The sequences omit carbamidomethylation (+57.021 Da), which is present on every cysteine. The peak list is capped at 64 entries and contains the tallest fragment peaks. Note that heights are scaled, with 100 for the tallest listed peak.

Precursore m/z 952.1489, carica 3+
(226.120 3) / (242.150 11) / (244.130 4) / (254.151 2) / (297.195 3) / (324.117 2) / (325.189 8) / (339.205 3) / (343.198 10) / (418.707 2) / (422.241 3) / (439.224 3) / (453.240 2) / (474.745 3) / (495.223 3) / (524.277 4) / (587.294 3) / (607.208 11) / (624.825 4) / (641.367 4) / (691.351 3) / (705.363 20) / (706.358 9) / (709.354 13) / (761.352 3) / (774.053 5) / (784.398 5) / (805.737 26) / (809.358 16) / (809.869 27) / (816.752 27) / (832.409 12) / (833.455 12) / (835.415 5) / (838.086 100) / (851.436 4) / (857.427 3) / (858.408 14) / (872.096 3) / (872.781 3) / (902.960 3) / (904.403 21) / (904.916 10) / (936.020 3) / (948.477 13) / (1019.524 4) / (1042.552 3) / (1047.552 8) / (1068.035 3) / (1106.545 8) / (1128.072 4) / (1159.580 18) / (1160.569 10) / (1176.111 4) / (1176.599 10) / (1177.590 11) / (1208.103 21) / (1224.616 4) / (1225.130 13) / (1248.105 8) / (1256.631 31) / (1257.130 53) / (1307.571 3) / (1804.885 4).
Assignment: VAATPPPSTASAPAAVNSSASADKPLSNM(+15.99)K (confidence 90%)
Molecular formula: C120H200N34O44S
Theoretical neutral mass: 2853.4178 Da
Precursor error: +2.5 ppm
Share of listed intensity explained: 40%
Taxon: Homo sapiens
Order taken from the database: V1-A3, P7-S19, P25-L26, S27-K30
Interpreted peaks:
495.223  y4
705.363  y6
833.455  y7
948.477  y8
474.745  y8²⁺
1019.524  y9
1106.545  y10
1177.590  y11
1159.580  y24²⁺
1208.103  y25²⁺
1256.631  y26²⁺
242.150  b3
343.198  b4
641.367  y6-CH4SO
1042.552  y10-CH4SO
1160.569  y11-NH3
1224.616  y26-CH4SO²⁺
1248.105  y26-NH3²⁺
325.189  b4-H2O
422.241  b5-H2O
226.120  internal AAT-H2O
244.130  internal AAT
339.205  internal PAAV
1257.130  y26²⁺+i

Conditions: Sample from Homo sapiens. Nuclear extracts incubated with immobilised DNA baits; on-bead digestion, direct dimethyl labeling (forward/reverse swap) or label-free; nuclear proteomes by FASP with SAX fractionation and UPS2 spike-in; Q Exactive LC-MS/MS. Fragmentation used: HCD.